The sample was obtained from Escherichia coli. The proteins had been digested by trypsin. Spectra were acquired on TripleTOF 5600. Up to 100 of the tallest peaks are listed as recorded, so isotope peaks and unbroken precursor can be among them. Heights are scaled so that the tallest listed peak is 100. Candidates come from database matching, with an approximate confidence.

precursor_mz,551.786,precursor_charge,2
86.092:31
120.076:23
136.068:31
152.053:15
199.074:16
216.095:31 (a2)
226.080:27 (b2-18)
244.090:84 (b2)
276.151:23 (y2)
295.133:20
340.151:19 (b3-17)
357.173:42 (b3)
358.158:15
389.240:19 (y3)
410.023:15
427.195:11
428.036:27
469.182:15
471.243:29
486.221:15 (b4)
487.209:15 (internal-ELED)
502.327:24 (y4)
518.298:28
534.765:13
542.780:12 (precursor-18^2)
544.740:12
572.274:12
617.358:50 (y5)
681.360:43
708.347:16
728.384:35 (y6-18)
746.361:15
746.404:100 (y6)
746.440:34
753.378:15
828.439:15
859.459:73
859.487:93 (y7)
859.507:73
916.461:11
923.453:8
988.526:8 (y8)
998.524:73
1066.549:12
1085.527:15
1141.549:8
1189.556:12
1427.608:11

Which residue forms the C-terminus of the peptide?
K = lysine.

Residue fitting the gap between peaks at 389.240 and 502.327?
The match is leucine or isoleucine (L/I): gap 113.087, residue mass 113.084.

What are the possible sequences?
#1 NELEDLLEK 99%

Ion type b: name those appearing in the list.
b2, b3 and b4.

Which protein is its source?
Protein SseB (sseB, P0AFZ1), residues 6 to 14.

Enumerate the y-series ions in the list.
y2, y3, y4, y5, y6, y7 and y8.